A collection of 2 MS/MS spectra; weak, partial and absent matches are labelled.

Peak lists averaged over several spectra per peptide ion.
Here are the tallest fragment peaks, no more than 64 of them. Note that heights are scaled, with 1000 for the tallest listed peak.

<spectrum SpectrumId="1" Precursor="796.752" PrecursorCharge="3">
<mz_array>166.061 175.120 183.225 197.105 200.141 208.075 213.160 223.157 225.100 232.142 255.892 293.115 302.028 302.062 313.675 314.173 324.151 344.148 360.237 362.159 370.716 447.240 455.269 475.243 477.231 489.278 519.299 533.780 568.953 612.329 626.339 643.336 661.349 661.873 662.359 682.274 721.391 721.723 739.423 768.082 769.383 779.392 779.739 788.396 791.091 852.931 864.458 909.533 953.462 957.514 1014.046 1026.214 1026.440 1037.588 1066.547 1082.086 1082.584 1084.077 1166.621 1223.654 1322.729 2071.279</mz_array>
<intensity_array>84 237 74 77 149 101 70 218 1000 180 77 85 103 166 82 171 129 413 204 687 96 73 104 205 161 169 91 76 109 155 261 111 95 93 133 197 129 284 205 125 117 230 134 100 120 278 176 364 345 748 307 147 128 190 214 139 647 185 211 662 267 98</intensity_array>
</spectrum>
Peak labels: 175.120: y1 +R, 232.142: y2 +G, 360.237: y3 +K, 489.278: y4 +E, 626.339: y5 +H, 313.675: y5^2+, 739.423: y6 +L, 909.533: y8 +GL, 455.269: y8^2+, 1037.588: y9 +Q, 519.299: y9^2+, 1166.621: y10 +E, 1223.654: y11 +G, 612.329: y11^2+, 1322.729: y12 +V, 661.873: y12^2+, 864.458: y15^2+ +YEI, 957.514: y17^2+ +SV, 1014.046: y18^2+ +I, 1082.584: y19^2+ +H, 225.100: b2 +SH, 362.159: b3 +H, 475.243: b4 +I, 661.349: b6 +SV, 953.462: b8 +YE, 477.231: b8^2+, 1066.547: b9 +I, 533.780: b9^2+, 344.148: b3-H2O, 643.336: b6-H2O, 197.105: a2, 791.091: precursor-NH3^3+, 213.160: int(IV), 293.115: int(YE)
First choice: SHHISVYEIVGEQGLLHEKGR
P(correct): 0.99
Molecular formula: C105H166N32O32
Bonds covered: 16 of 20
Taxon: Escherichia coli
Residues the ladder does not order: S1-H2, S5-V6, Y7-E8, G14-L15

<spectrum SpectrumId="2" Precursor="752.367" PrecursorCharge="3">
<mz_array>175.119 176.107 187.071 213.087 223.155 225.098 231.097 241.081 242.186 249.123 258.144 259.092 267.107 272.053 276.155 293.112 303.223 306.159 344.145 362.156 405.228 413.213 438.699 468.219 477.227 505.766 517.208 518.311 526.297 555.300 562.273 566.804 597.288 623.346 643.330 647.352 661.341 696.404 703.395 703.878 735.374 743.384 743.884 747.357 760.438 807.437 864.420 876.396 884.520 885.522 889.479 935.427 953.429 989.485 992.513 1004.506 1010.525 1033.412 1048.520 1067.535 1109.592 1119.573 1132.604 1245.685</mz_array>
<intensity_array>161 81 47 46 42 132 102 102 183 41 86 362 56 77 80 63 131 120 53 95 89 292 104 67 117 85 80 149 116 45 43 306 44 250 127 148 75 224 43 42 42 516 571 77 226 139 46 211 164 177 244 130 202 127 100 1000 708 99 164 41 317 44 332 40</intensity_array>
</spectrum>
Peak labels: 276.155: y2 +EK, 413.213: y3 +H, 526.297: y4 +L, 696.404: y6 +GL, 1010.525: y9 +GEQ, 505.766: y9^2+, 1109.592: y10 +V, 555.300: y10^2+, 225.098: b2 +SH, 362.156: b3 +H, 1033.412: b8, 517.208: b8^2+, 258.144: y2-H2O, 992.513: y9-H2O, 344.145: b3-H2O, 643.330: b6-H3PO4, 935.427: b8-H3PO4, 468.219: b8-H3PO4^2+, 1048.520: b9-H3PO4
First choice: SHHIS(+79.97)VYEIVGEQGLLHEK
P(correct): 0.50
Next best: SHHISVY(+79.97)EIVGEQGLLHEK - 0.45
Too few site-determining ions to place the modification firmly.
Taxon: Escherichia coli

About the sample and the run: Organism of origin: Escherichia coli. Fragmentation was carried out by HCD.